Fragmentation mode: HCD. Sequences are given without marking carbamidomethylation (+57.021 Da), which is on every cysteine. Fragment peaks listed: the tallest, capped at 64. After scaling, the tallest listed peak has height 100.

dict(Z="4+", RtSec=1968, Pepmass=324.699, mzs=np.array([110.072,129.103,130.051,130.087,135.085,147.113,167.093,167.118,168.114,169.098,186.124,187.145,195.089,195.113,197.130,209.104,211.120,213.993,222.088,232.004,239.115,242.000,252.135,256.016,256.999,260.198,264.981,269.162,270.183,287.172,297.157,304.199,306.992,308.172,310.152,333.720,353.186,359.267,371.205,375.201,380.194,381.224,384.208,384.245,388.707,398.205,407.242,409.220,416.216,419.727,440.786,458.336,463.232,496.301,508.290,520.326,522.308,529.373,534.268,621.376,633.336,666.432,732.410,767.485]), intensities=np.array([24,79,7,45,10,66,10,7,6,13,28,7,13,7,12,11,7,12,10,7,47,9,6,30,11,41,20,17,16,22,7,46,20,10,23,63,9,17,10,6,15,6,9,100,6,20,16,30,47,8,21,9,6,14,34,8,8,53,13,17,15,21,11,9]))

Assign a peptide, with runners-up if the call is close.
KGTEITHAVVIK, probability 0.99

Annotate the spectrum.
y1+ +K: 147.11
y2+ +I: 260.20
y3+ +V: 359.27
y4+ +V: 458.34
y5+ +A: 529.37
y6+ +H: 666.43
y6++: 333.72
y7+ +T: 767.49
y7++: 384.25
y8++ +I: 440.79
b2+ +KG: 186.12
b3+ +T: 287.17
b4+ +E: 416.22
b7++ +ITH: 384.21
b8++ +A: 419.73
y1-H2O+: 129.10
y1-NH3+: 130.09
y9-H2O++: 496.30
b2-H2O+: 168.11
b2-NH3+: 169.10
b3-H2O+: 269.16
b3-H2O++: 135.09
b4-H2O+: 398.21
b7-H2O++: 375.20
HA internal: 209.10
TH-CO internal: 211.12
TH internal: 239.12
AVV internal: 270.18
HAV internal: 308.17
THA internal: 310.15
HAVV internal: 407.24
THAV internal: 409.22
immonium H: 110.07

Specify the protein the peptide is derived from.
Eukaryotic translation initiation factor 3 subunit C-like protein (EIF3CL, B5ME19), residues 321 to 332 (not unique: other genes encoding it, 1).

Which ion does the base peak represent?
m/z 384.245: y7++, the last 7 residues (THAVVIK), charge 2+.

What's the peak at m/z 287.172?
m/z 287.172 is due to b3+, that is, the first 3 residues (KGT), charge 1+.

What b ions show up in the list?
b2, b3, b4, b7 and b8.